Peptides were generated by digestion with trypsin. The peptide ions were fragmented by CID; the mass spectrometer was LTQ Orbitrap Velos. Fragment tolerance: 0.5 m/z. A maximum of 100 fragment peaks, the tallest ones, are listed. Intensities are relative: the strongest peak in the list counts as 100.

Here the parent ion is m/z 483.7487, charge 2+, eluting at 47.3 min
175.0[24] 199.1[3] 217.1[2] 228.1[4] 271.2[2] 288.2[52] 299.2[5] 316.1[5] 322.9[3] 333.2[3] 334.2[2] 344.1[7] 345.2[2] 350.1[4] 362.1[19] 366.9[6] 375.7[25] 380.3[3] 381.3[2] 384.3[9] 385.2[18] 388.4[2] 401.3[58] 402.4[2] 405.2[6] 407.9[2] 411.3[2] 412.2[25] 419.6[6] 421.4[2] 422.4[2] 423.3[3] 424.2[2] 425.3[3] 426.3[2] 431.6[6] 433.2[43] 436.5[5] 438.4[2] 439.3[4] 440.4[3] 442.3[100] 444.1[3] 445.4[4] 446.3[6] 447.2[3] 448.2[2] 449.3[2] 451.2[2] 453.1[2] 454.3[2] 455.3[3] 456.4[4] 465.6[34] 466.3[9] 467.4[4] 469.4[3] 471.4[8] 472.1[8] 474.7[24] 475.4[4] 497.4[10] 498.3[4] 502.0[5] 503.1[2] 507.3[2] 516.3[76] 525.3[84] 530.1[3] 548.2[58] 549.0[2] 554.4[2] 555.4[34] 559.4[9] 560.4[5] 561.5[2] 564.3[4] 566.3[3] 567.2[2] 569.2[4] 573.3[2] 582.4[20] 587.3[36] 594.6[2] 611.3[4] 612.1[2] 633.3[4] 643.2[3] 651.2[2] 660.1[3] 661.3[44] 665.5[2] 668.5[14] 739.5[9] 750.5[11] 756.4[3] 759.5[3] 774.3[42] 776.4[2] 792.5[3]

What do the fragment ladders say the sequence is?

Precursor at m/z 483.7487 and 2+, hence neutral mass 965.483 Da.

y ladder, starting at 19.018 for water plus a proton, read from the C-terminus:
y1 175.0: +156.0 = R
y2 288.2: +113.2 = L/I
y3 401.3: +113.1 = L/I
y4 516.3: +115.0 = D
y5 587.3: +71.0 = A
y6 750.5: +163.2 = Y
The gap from the last y ion to the whole peptide (MH+) is 216.0, which corresponds to a gap, perhaps D + T, or E + S

b fragments, read from the N-terminus, starting with one proton (1.007):
b 451.2: +450.2 = an unassigned stretch
b 566.3: +115.1 = D
Spacing between the final b ion and MH+ minus water: 382.2 = an unassigned stretch

These steps get as far as <216.0>YADLLR, leaving the gaps open. Read L as L or I.

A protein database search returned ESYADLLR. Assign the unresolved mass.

216.0: ES, 216.075 by calculation
Calculated mass 965.482 Da; observed 965.483 Da.

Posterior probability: 99%
Ions assigned: 516.3: y4; 548.2: b5-H2O; 401.3: y3; 288.2: y2; 661.3: b6-H2O; 433.2: b4-H2O; 774.3: b7-H2O; 587.3: y5; 375.7: y6++; 175.0: y1; 474.7: prec-H2O++; 362.1: b3-H2O; 750.5: y6; 384.3: y3-NH3; 566.3: b5; 199.1: b2-H2O; 271.2: y2-NH3; 402.4: y3 isotope; 451.2: b4; 549.0: b5-H2O isotope